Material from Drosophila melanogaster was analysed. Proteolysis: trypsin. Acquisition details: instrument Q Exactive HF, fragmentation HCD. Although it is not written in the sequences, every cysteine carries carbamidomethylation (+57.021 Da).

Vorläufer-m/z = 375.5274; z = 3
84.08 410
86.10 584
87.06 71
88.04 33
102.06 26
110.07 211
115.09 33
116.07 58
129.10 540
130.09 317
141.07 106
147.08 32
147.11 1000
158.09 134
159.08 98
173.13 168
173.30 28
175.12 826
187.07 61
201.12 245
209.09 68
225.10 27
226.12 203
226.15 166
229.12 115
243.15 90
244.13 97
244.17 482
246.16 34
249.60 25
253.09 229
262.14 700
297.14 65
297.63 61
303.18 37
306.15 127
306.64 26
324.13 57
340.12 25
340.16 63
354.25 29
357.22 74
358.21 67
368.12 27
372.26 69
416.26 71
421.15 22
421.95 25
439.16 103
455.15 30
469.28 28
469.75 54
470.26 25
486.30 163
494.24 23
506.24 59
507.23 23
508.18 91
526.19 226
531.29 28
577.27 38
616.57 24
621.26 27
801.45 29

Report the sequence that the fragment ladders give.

The precursor m/z of 375.5274 at charge 3+ translates to a neutral mass of 1123.560 Da.

We read the y series from the C-terminus, starting from water plus a proton (19.018):
y1 147.11: +128.09 = K
y2 244.17: +97.06 = P
y3 372.26: +128.09 = K
y4 486.30: +114.04 = N
y(n) 801.45: +315.15 = an unresolved gap
Delta mass, final y ion to intact peptide (MH+): 323.12 = an unresolved gap

Take a proton (1.007) as the start and read the b series from the N-terminus:
b(n) 187.07: +186.06 = a mass that would fit W, or A + D, or E + G
b(n) 324.13: +137.06 = H
b(n) 439.16: +115.03 = D
b(n) 526.19: +87.03 = S

Given the precursor mass, the b ion at 526.19 and the y ion at 486.30 break bonds that are 113.08 apart: L/I

That gives [186.06]HDSLNKPK; these steps do not settle the rest. Leu and Ile weigh the same, so both are written L.

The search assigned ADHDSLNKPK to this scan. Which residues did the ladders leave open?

AD accounts for the 186.06 gap (calc. 186.064).
The peptide's calculated mass is 1123.562 Da.

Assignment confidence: 99%
Peaks accounted for: [(147.11, "y1+"), (244.17, "y2+"), (372.26, "y3+"), (486.30, "y4+"), (801.45, "y7+"), (469.75, "y8++"), (187.07, "b2+"), (324.13, "b3+"), (439.16, "b4+"), (526.19, "b5+"), (129.10, "y1-H2O+"), (130.09, "y1-NH3+"), (226.15, "y2-H2O+"), (354.25, "y3-H2O+"), (469.28, "y4-NH3+"), (421.15, "b4-H2O+"), (508.18, "b5-H2O+"), (621.26, "b6-H2O+"), (159.08, "a2+"), (173.13, "int SL-CO"), (201.12, "int SL"), (225.10, "int DH-CO"), (243.15, "int NK"), (253.09, "int DH"), (340.12, "int HDS"), (368.12, "int DHD"), (455.15, "int DHDS"), (84.08, "imm. K-NH3"), (86.10, "imm. L/I"), (87.06, "imm. N"), (88.04, "imm. D"), (110.07, "imm. H")]